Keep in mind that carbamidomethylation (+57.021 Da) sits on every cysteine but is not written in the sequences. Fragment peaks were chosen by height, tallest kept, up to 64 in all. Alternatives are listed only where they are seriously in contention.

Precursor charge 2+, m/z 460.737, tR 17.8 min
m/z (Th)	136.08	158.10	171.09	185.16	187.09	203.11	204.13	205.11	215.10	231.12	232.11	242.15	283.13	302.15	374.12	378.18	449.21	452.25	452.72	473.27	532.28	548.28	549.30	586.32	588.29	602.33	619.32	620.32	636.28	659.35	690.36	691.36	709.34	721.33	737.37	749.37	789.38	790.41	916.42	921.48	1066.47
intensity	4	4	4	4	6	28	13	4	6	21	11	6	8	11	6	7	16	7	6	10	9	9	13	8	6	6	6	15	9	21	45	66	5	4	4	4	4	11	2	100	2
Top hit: MVAAVACAK, high, 99%
Formula: C38H69N11O11S2
Theoretical neutral mass: 919.4619 Da
Explained intensity: 28%
Bond coverage: 5 of 8
Neutral mass: 919.459 Da
Order not fixed by the main ion series: M1-V2, C7-K9
Fragment assignments:
378.18	y3
449.21	y4
548.28	y5
619.32	y6
690.36	y7
231.12	b2
302.15	b3
203.11	a2
242.15	int(VAA)

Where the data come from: Proteins were cut into peptides with trypsin.